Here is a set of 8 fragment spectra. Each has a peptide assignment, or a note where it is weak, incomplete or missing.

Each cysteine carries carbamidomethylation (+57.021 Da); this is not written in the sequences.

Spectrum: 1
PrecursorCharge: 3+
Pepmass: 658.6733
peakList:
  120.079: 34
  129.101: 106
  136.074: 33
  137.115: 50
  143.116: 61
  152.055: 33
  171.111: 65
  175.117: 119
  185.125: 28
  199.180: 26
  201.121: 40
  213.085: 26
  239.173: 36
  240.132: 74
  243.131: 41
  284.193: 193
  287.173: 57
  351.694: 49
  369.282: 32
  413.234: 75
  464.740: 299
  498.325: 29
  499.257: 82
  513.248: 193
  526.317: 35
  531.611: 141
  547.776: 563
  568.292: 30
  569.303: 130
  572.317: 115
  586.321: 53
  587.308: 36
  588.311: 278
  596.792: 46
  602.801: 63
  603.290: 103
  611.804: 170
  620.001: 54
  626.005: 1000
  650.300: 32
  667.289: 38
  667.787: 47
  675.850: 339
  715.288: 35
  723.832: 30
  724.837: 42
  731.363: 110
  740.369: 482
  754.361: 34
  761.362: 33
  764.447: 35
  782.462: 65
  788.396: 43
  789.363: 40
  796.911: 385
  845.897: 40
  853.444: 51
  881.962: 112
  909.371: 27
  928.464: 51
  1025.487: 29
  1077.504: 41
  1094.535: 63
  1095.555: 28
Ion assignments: 175.117 is y1 +R; 287.173 is y4^2+ +IRE; 351.694 is y5^2+ +E; 928.464 is y7 +PE; 464.740 is y7^2+; 724.837 is y11^2+; 789.363 is y12^2+ +E; 845.897 is y13^2+ +L; 171.111 is b2 +LG; 284.193 is b3 +I; 526.317 is b5 +LE; 782.462 is b7 +KQ; 499.257 is y8-H3PO4^2+; 1094.535 is y9-H3PO4; 547.776 is y9-H3PO4^2+; 611.804 is y10-H3PO4^2+; 675.850 is y11-H3PO4^2+; 740.369 is y12-H3PO4^2+; 796.911 is y13-H3PO4^2+; 853.444 is y14-H3PO4^2+; 881.962 is y15-H3PO4^2+; 764.447 is b7-H2O; 143.116 is a2; 498.325 is a5; 626.005 is prec-H3PO4^3+; 243.131 is internal-LE; 413.234 is internal-GILE; 754.361 is internal-PEEIRE; 1095.555 is y9-H3PO4 M+1
Peptide candidates:
* LGILEKQPS[Phospho]PEEIRER (0.99)
Calculated mass: 1972.9983 Da
Protein match: Protein PRRC2C (PRRC2C, Q9Y520)

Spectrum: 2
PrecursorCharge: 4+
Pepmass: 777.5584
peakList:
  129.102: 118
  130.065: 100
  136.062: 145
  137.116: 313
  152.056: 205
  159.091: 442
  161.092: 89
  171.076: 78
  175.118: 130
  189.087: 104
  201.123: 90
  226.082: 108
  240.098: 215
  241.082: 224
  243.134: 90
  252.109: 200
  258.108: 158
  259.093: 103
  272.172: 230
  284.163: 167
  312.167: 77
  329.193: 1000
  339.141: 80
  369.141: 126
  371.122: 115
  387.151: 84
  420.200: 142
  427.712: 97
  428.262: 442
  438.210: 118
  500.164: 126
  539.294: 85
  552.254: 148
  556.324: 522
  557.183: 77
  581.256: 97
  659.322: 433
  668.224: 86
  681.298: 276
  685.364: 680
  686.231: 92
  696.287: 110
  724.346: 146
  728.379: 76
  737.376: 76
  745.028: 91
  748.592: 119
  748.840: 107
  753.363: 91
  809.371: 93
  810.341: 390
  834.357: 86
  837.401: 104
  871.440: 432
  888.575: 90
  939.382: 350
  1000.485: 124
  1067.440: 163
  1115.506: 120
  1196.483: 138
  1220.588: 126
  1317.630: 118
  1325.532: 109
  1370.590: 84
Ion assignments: 175.118 is y1 +R; 272.172 is y2 +P; 329.193 is y3 +G; 428.262 is y4 +V; 556.324 is y5 +Q; 685.364 is y6 +E; 871.440 is y7 +W; 1000.485 is y8 +E; 1115.506 is y9 +D; 252.109 is b2 +NH; 339.141 is b3 +S; 438.210 is b4 +V; 552.254 is b5 +N; 681.298 is b6 +E; 810.341 is b7 +E; 939.382 is b8 +E; 1067.440 is b9 +Q; 1196.483 is b10 +E; 1325.532 is b11 +E; 312.167 is y3-NH3; 539.294 is y5-NH3; 427.712 is y7-NH3^2+; 1370.590 is y12-H3PO4; 420.200 is b4-H2O; 240.098 is internal-EQ-H2O; 241.082 is internal-EE-H2O; 258.108 is internal-EQ; 259.093 is internal-EE; 369.141 is internal-EEQ-H2O; 387.151 is internal-EEQ; 159.091 is imm. W
Peptide candidates:
* NHSVNEEEQEEQGEGS[Phospho]EDEWEQVGPR (0.99)
Calculated mass: 3106.2061 Da
Protein match: Ubiquitin carboxyl-terminal hydrolase 10 (USP10, Q14694)

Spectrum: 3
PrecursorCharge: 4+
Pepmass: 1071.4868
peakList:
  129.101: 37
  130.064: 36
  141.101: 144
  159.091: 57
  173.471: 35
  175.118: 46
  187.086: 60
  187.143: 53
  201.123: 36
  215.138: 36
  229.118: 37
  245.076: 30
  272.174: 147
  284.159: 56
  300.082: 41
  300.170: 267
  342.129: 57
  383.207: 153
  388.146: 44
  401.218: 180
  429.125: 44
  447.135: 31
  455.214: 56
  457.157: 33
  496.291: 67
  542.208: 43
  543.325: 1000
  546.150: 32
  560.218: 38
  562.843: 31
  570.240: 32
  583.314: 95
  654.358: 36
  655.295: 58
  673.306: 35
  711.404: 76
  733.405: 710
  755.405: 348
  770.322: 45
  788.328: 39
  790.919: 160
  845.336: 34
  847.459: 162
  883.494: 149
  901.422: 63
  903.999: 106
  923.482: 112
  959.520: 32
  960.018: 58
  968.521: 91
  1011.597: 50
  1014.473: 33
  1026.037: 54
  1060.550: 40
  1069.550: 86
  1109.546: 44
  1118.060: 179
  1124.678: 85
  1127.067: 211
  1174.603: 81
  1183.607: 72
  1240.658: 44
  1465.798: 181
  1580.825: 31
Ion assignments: 175.118 is y1 +R; 543.325 is y5; 755.405 is y7 +PD; 883.494 is y8 +K; 1011.597 is y9 +K; 1124.678 is y10 +L; 562.843 is y10^2+; 1465.798 is y13 +PED; 733.405 is y13^2+; 1580.825 is y14 +D; 790.919 is y14^2+; 847.459 is y15^2+ +L; 903.999 is y16^2+ +L; 968.521 is y17^2+ +E; 1026.037 is y18^2+ +D; 1109.546 is y19^2+ +S[Phospho]; 300.170 is b2 +LW; 401.218 is b3 +T; 959.520 is y17-H2O^2+; 960.018 is y17-NH3^2+; 1060.550 is y19-H3PO4^2+; 1118.060 is y20-H3PO4^2+; 1174.603 is y21-H3PO4^2+; 383.207 is b3-H2O; 496.291 is b4-H2O; 654.358 is b6-H2O; 1014.473 is b9-H2O; 187.143 is internal-TL-CO; 201.123 is internal-LS; 215.138 is internal-TL; 229.118 is internal-DL; 245.076 is internal-ED; 342.129 is internal-DPE; 388.146 is internal-SAND; 447.135 is internal-EDDS; 455.214 is internal-LDPE; 457.157 is internal-DPED; 583.314 is internal-PEDLK; 711.404 is internal-PEDLKK; 159.091 is imm. W
Peptide candidates:
* LWTLSANDMEDDSMDLIDS[Phospho]DELLDPEDLKKPDPASLR (0.40)
* LWTLSANDMEDDS[Phospho]MDLIDSDELLDPEDLKKPDPASLR (0.40)
* LWTLS[Phospho]ANDMEDDSMDLIDSDELLDPEDLKKPDPASLR (0.20)
Too few site-determining ions to place the modification firmly.
Protein match: Anamorsin (CIAPIN1, Q6FI81)

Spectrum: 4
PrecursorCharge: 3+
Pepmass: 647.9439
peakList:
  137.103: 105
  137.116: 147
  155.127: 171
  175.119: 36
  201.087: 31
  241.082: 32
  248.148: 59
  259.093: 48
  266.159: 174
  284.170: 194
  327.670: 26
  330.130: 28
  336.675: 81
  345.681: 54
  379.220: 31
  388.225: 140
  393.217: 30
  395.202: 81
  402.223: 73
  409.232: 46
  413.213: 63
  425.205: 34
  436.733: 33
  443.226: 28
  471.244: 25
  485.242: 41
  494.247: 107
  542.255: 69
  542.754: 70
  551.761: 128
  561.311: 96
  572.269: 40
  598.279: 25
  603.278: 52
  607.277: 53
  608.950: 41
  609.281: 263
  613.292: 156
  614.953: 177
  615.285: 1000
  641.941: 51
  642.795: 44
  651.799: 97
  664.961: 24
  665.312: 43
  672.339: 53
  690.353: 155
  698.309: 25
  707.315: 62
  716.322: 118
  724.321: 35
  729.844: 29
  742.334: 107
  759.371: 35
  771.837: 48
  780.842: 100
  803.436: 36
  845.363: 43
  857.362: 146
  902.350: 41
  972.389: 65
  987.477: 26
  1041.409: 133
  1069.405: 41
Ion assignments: 155.127 is y1 +K[Label:13C(6)15N(2)]; 284.170 is y2 +E; 413.213 is y3 +E; 542.255 is y4 +E; 613.292 is y5 +A; 742.334 is y6 +E; 857.362 is y7 +D; 972.389 is y8 +D; 425.205 is b3 +ER[Label:13C(6)15N(4)]E; 561.311 is b4 +K[Label:13C(6)15N(2)]; 690.353 is b5 +E; 345.681 is b5^2+; 803.436 is b6 +I; 402.223 is b6^2+; 137.116 is y1-H2O; 266.159 is y2-H2O; 395.202 is y3-H2O; 724.321 is y6-H2O; 1041.409 is y9-H3PO4; 672.339 is b5-H2O; 336.675 is b5-H2O^2+; 393.217 is b6-H2O^2+; 436.733 is b7-H3PO4^2+; 987.477 is b8-H3PO4; 494.247 is b8-H3PO4^2+; 551.761 is b9-H3PO4^2+; 651.799 is b11-H3PO4^2+; 716.322 is b12-H3PO4^2+; 780.842 is b13-H3PO4^2+; 845.363 is b14-H3PO4^2+; 615.285 is prec-H3PO4^3+; 641.941 is prec-H2O^3+; 201.087 is internal-EA; 241.082 is internal-EE-H2O; 259.093 is internal-EE; 330.130 is internal-EAE
Peptide candidates:
* ER[Label:13C(6)15N(4)]EK[Label:13C(6)15N(2)]EIS[Phospho]DDEAEEEK[Label:13C(6)15N(2)] (0.99)
Calculated mass: 1940.8098 Da
Protein match: Heat shock protein HSP 90-beta (HSP90AB1, P08238)

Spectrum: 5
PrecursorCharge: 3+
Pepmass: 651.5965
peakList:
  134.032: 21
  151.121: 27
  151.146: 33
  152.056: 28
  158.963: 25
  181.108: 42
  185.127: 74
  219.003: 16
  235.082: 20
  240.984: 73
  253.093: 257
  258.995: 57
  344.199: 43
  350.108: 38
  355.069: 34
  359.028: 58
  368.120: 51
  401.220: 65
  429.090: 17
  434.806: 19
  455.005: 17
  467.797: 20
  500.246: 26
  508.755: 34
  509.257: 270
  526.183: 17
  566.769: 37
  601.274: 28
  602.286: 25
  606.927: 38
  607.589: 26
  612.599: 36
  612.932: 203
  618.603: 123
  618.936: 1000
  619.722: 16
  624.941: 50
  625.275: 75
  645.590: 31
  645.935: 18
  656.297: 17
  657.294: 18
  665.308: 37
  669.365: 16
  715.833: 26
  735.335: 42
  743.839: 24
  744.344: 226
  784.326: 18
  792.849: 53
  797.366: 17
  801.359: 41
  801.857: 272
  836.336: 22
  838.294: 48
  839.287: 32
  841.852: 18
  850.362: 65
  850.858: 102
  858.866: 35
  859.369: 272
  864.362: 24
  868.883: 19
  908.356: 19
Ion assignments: 185.127 is y1 +R[Label:13C(6)15N(4)]; 344.199 is y6^2+; 401.220 is y7^2+ +N; 509.257 is y9^2+ +SE; 566.769 is y10^2+ +D; 908.356 is y16^2+; 253.093 is b2 +HD; 368.120 is b3 +D; 526.183 is b5 +GT; 500.246 is y9-H2O^2+; 665.308 is y12-H3PO4^2+; 715.833 is y13-H3PO4^2+; 744.344 is y14-H3PO4^2+; 784.326 is y14-H2O^2+; 801.857 is y15-H3PO4^2+; 859.369 is y16-H3PO4^2+; 235.082 is b2-H2O; 350.108 is b3-H2O; 838.294 is b8-H3PO4; 618.936 is prec-H3PO4^3+; 645.590 is prec-H2O^3+; 645.935 is prec-H2O^3+ M+1; 839.287 is b8-H3PO4 M+1
Peptide candidates:
* HDDGTQS[Phospho]DSENAGAHR[Label:13C(6)15N(4)]R[Label:13C(6)15N(4)] (0.95)
Calculated mass: 1951.7673 Da
Protein match: Centrosomal protein of 170 kDa (CEP170, Q5SW79)

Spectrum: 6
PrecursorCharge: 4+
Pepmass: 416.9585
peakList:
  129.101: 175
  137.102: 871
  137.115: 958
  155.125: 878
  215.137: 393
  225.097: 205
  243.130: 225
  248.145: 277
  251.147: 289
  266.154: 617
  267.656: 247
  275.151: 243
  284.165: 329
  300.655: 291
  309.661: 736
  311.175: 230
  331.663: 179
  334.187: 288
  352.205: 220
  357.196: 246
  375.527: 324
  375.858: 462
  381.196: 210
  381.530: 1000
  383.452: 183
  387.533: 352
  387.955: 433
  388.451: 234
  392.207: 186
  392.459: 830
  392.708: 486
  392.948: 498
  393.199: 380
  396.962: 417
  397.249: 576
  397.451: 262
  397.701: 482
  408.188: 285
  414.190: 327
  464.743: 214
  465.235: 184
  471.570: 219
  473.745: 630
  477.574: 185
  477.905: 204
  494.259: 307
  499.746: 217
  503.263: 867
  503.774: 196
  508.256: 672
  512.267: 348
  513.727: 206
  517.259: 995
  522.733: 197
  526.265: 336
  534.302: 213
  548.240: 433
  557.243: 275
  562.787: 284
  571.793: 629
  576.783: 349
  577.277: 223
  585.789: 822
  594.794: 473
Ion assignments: 155.125 is y1 +K[Label:13C(6)15N(2)]; 284.165 is y2 +E; 397.249 is y3 +L; 534.302 is y4 +H; 267.656 is y4^2+; 311.175 is y5^2+ +S; 275.151 is b4^2+; 522.733 is b8^2+; 137.115 is y1-H2O; 266.154 is y2-H2O; 309.661 is b5-H3PO4^2+; 473.745 is b8-H3PO4^2+; 513.727 is b8-H2O^2+; 517.259 is b9-H3PO4^2+; 557.243 is b9-H2O^2+; 585.789 is b10-H3PO4^2+; 392.459 is prec-H3PO4^4+; 548.240 is internal-R[Label:13C(6)15N(4)]S[Phospho]LT; 392.708 is prec-H3PO4^4+ M+1
Peptide candidates:
* ESR[Label:13C(6)15N(4)]R[Label:13C(6)15N(4)]S[Phospho]LTNSHLEK[Label:13C(6)15N(2)] (0.90)
* ESR[Label:13C(6)15N(4)]R[Label:13C(6)15N(4)]SLT[Phospho]NSHLEK[Label:13C(6)15N(2)] (0.05)
Too few site-determining ions to place the modification firmly.
Calculated mass: 1663.8037 Da
Protein match: Sodium-coupled neutral amino acid symporter 1 (SLC38A1, Q9H2H9)

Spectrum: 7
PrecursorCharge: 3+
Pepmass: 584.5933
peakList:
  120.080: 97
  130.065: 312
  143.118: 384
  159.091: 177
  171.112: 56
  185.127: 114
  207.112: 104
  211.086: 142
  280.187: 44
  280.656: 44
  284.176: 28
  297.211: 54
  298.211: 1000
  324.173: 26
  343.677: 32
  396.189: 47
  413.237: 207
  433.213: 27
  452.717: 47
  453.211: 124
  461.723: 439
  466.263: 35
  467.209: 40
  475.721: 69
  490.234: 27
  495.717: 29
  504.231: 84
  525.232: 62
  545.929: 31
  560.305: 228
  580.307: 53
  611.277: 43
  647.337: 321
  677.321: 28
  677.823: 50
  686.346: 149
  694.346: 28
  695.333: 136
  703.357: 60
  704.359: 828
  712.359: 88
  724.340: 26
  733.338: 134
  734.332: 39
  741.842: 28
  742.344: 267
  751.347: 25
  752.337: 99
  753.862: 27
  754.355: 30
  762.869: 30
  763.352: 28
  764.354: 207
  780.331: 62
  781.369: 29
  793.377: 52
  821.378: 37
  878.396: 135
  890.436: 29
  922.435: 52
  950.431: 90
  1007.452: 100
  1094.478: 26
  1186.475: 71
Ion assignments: 185.127 is y1 +R[Label:13C(6)15N(4)]; 298.211 is y2 +L; 413.237 is y3 +D; 560.305 is y4 +F; 280.656 is y4^2+; 647.337 is y5 +S; 324.173 is y5^2+; 704.359 is y6 +G; 890.436 is y7 +W; 171.112 is b2 +GL; 466.263 is b4 +ER[Label:13C(6)15N(4)]; 580.307 is b5 +N; 695.333 is b6 +D; 686.346 is y6-H2O; 343.677 is y6-H2O^2+; 677.823 is y11-H3PO4^2+; 742.344 is y12-H3PO4^2+; 677.321 is b6-H2O; 764.354 is b7-H3PO4; 950.431 is b8-H3PO4; 475.721 is b8-H3PO4^2+; 1007.452 is b9-H3PO4; 504.231 is b9-H3PO4^2+; 1094.478 is b10-H3PO4; 143.118 is a2; 396.189 is internal-R[Label:13C(6)15N(4)]ND; 525.232 is internal-ER[Label:13C(6)15N(4)]ND; 120.080 is imm. F; 159.091 is imm. W
Peptide candidates:
* GLER[Label:13C(6)15N(4)]NDS[Phospho]WGSFDLR[Label:13C(6)15N(4)] (0.99)
Calculated mass: 1750.7579 Da
Protein match: FMR1-interacting protein NUFIP2 (NUFIP2, Q7Z417)

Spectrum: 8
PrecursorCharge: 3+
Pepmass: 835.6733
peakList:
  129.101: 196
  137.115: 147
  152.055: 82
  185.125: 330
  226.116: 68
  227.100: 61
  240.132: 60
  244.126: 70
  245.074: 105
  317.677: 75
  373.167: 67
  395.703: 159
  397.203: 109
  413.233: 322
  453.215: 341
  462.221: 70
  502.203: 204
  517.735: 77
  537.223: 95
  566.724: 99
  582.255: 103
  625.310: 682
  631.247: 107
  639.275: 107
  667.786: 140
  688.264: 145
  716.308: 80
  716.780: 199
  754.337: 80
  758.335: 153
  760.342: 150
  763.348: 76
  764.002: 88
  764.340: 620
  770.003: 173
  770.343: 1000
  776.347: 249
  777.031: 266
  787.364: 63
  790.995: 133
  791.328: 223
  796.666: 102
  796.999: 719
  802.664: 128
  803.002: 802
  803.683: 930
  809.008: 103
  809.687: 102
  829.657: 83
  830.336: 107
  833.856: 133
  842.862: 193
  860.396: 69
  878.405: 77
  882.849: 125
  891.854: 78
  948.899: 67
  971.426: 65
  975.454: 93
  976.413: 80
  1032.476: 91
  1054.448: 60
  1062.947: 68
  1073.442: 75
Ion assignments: 185.125 is y1 +R[Label:13C(6)15N(4)]; 413.233 is y3 +LD; 625.310 is y5 +PD; 1073.442 is y9; 537.223 is y9^2+; 397.203 is b3 +R[Label:13C(6)15N(4)]TE; 317.677 is b5^2+ +AR[Label:13C(6)15N(4)]; 502.203 is b8^2+ +SS[Phospho]D; 566.724 is b9^2+ +E; 631.247 is b10^2+ +E; 688.264 is b11^2+ +N; 716.780 is b12^2+ +G; 878.405 is y8-H3PO4; 1032.476 is y10-H3PO4; 395.703 is b7-H3PO4^2+; 453.215 is b8-H3PO4^2+; 517.735 is b9-H3PO4^2+; 582.255 is b10-H3PO4^2+; 639.275 is b11-H3PO4^2+; 667.786 is b12-H3PO4^2+; 716.308 is b13-H3PO4^2+; 891.854 is b16-H3PO4^2+; 803.002 is prec-H3PO4^3+; 829.657 is prec-H2O^3+; 245.074 is internal-DE
Peptide candidates:
* R[Label:13C(6)15N(4)]TEAR[Label:13C(6)15N(4)]SS[Phospho]DEENGPPSS[Phospho]PDLDR[Label:13C(6)15N(4)] (0.50)
* R[Label:13C(6)15N(4)]TEAR[Label:13C(6)15N(4)]S[Phospho]SDEENGPPSS[Phospho]PDLDR[Label:13C(6)15N(4)] (0.35)
Too few site-determining ions to place the modification firmly.
Protein match: Proline-rich AKT1 substrate 1 (AKT1S1, Q96B36)

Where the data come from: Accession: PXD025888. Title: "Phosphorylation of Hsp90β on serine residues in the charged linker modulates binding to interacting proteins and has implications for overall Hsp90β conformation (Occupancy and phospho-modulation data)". This sample is of Homo sapiens origin. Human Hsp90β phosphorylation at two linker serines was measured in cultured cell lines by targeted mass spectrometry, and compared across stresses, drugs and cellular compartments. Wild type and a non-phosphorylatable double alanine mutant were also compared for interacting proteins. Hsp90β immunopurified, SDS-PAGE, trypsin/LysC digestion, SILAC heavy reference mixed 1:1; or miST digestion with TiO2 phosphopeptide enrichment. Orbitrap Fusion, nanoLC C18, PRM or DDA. Data acquired on Orbitrap Fusion.